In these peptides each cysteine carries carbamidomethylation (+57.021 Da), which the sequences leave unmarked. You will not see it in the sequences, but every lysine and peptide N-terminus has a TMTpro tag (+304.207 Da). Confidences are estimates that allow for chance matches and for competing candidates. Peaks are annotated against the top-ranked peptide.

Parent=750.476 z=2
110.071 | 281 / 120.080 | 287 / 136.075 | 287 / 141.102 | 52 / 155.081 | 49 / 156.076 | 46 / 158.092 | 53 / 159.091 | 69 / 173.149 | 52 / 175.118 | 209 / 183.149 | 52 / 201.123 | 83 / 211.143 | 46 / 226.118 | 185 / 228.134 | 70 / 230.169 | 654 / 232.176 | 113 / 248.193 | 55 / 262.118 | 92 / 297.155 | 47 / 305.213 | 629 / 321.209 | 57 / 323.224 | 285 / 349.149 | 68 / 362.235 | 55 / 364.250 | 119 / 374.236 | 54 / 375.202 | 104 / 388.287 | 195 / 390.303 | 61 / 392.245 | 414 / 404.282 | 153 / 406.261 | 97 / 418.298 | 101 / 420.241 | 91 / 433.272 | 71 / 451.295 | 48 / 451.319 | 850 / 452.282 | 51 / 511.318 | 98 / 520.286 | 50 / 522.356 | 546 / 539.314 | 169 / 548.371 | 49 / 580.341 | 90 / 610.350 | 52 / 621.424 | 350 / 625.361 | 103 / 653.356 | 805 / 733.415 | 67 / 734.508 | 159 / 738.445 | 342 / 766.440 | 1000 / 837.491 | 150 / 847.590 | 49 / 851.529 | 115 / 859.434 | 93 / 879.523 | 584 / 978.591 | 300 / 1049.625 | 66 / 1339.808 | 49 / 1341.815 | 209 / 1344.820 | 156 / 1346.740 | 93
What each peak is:
120.080 → F immonium
228.134 → internal NL
262.118 → internal FN
305.213 → intact tag
364.250 → a1
375.202 → internal FNL
392.245 → b1
451.319 → y1
511.318 → a2
522.356 → y2
539.314 → b2
621.424 → y3
625.361 → a3
653.356 → b3
734.508 → y4
738.445 → a4
766.440 → b4
847.590 → y5
851.529 → a5
879.523 → b5
978.591 → b6
1049.625 → b7
Top hit: SFNLIVAK
Certainty: near certain, 99%
Modifications: only the fixed ones; Calculated monoisotopic mass: 1498.9368 Da; Backbone bonds with an ion: 7 of 7; Organism: Mus musculus; Observed mass: 1498.937 Da

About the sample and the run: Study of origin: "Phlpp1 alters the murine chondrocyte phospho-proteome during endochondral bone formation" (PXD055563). Source species: Mus musculus. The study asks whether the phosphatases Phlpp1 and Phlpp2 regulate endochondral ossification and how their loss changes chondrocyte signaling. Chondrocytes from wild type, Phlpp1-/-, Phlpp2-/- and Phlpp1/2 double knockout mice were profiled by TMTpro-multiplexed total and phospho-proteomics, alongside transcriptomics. Sample details: material: chondrocytes; extract: total protein (unenriched); fraction: 10. Protease: trypsin. The mass spectrometer used for acquisition was Orbitrap Fusion Lumos.